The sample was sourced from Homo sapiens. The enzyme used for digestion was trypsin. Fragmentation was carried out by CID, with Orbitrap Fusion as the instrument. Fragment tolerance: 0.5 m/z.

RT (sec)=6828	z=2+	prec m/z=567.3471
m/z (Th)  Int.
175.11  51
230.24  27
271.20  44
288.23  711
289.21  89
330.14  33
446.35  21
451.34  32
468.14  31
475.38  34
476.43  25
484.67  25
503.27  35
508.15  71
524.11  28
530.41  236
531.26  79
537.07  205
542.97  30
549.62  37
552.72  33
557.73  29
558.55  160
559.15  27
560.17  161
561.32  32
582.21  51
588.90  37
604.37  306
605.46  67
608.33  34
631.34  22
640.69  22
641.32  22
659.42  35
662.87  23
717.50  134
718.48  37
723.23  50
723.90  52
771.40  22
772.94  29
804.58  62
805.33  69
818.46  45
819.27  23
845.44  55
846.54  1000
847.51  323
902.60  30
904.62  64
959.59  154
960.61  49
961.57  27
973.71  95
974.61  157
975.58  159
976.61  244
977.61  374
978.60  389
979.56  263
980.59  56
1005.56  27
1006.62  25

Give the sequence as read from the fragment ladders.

Neutral mass 1132.680 Da (precursor m/z 567.3471, 2+).

Here is the y series, read from the C-terminus and starting from water plus a proton (19.018):
y1 175.11: +156.09 = R
y2 288.23: +113.12 = L/I
y4 530.41: +242.18 = maybe E + L/I, or N + Q; order not shown
y5 659.42: +129.01 = E
The whole peptide (MH+) lies 474.27 above the last y ion, matching maybe A + V, or G + L/I, after taking off the terminal +304.21; order not shown

Series: b; read from: N-terminus; start: a proton (1.007):
b2 475.38: +474.37 = maybe A + V, or G + L/I, after taking off the terminal +304.21; order not shown
b3 604.37: +128.99 = E
b4 717.50: +113.13 = L/I
b5 846.54: +129.04 = E
b6 959.59: +113.05 = L/I
Spacing between the final b ion and MH+ minus water: 156.09 = R

From these steps alone: <474.37>ELELR. I and L are not distinguished.

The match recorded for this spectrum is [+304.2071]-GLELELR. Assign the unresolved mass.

[+304.2071]-GL weighs 474.313, for the gap of 474.37.
Its calculated mass is 1132.678 Da, and the precursor gives 1132.680.

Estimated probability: 0.98
Peak assignments: [(175.11, "y(1)"), (271.20, "y(2)-NH3"), (288.23, "y(2)"), (475.38, "b(2)"), (530.41, "y(4)"), (531.26, "y(4) isotope"), (558.55, "prec-H2O 2+"), (604.37, "b(3)"), (605.46, "b(3) isotope"), (641.32, "y(5)-H2O"), (659.42, "y(5)"), (717.50, "b(4)"), (718.48, "b(4) isotope"), (846.54, "b(5)"), (847.51, "b(5) isotope"), (959.59, "b(6)"), (960.61, "b(6) isotope")]